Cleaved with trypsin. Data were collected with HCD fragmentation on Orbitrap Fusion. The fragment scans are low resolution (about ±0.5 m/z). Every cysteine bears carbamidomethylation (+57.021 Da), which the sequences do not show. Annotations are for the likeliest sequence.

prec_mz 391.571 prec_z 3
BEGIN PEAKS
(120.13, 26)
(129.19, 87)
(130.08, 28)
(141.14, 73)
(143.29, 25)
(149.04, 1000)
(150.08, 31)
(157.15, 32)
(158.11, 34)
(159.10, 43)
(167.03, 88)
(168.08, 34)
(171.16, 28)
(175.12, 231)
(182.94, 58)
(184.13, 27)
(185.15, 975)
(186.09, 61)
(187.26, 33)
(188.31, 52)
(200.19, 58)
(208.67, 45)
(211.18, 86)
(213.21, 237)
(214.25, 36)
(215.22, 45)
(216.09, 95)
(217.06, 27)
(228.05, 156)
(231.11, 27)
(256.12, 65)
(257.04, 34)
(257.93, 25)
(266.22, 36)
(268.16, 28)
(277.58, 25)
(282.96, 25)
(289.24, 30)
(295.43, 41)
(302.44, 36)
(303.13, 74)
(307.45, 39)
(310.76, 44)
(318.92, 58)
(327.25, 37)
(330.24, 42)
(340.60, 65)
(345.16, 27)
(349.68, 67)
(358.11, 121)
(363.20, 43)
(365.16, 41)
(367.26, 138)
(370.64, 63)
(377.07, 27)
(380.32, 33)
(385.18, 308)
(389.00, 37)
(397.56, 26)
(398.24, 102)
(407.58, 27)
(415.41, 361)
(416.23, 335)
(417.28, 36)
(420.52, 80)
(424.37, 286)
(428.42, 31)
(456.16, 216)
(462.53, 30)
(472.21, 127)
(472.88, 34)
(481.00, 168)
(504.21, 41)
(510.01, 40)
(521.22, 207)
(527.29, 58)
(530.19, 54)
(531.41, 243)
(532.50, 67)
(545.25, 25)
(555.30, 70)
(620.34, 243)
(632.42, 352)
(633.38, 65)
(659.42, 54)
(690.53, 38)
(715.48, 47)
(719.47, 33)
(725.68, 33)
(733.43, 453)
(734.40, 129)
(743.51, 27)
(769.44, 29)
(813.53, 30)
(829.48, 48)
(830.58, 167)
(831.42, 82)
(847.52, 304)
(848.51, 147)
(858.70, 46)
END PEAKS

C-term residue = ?
R (arginine).

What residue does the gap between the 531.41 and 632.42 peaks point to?
The residue mass of threonine (T) is 101.05, which matches the gap of 101.01.

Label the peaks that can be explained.
175.12: y(1)
531.41: y(4)
632.42: y(5)
733.43: y(6)
367.26: y(6)^2+
847.52: y(7)
424.37: y(7)^2+
481.00: y(8)^2+
213.21: b(2)
398.24: y(3)-18
415.41: y(7)-18^2+
185.15: a(2)
532.50: y(4) isotope
633.38: y(5) isotope
734.40: y(6) isotope
848.51: y(7) isotope

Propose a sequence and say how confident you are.
LVINTTDLKR, probability 99%

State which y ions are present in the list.
y1, y4, y5, y6, y7 and y8.

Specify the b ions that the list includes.
b2.

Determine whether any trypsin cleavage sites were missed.
1 missed, following K9.

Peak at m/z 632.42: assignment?
The signal at m/z 632.42 is annotated y(5): the last 5 residues (TDLKR), charge 1+.